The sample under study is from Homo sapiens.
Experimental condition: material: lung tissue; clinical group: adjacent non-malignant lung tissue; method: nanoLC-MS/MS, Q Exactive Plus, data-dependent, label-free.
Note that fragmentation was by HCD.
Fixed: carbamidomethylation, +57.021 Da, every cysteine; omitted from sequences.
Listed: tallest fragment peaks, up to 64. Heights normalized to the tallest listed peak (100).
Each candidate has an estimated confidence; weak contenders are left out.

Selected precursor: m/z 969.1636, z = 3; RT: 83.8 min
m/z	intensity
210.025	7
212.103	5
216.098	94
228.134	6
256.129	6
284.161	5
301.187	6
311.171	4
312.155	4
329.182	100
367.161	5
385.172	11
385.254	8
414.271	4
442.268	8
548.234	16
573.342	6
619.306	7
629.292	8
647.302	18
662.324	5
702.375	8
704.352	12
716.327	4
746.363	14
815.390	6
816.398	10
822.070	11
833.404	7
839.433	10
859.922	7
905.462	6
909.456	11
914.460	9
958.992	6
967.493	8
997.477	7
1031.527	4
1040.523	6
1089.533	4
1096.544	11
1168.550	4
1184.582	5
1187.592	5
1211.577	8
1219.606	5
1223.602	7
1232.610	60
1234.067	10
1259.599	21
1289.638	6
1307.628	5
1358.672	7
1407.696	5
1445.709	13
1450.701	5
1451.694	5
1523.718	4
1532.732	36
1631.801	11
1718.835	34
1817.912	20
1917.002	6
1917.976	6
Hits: {"TNLLPGTEYVVSVSSVYEQHESTPLR": "90%"}
Molecular formula: C128H201N33O44; Precursor error: +6.3 ppm; Share of listed intensity explained: 75%; Bond coverage: 18 of 25; Protein's organism: Homo sapiens; Observed mass: 2904.469 Da; Stretches of unproven order: T1-N2, P5-E8, S22-T23, P24-R26
Annotated peaks:
b3+	329.18
b2+	216.10
y22++	1232.61
y13+	1532.73
y15+	1718.84
y10+	1259.60
y16+	1817.91
internal PGTEYV	647.30
internal PGTEY	548.23
y12+	1445.71
internal PGTE	385.17
y9+	1096.54
y14+	1631.80
y16++	909.46
y7+	839.43
y14++	816.40
y8+	967.49
y3+	385.25
y6+	702.38
b4+	442.27
y22-H2O++	1223.60
y15++	859.92
y11+	1358.67
y18++	1040.52
y5+	573.34
y17+	1917.00
internal NL	228.13
internal PGT	256.13
y17++	958.99
a3+	301.19
a4+	414.27
b3-H2O+	311.17
b3-NH3+	312.16
y18-H2O++	1031.53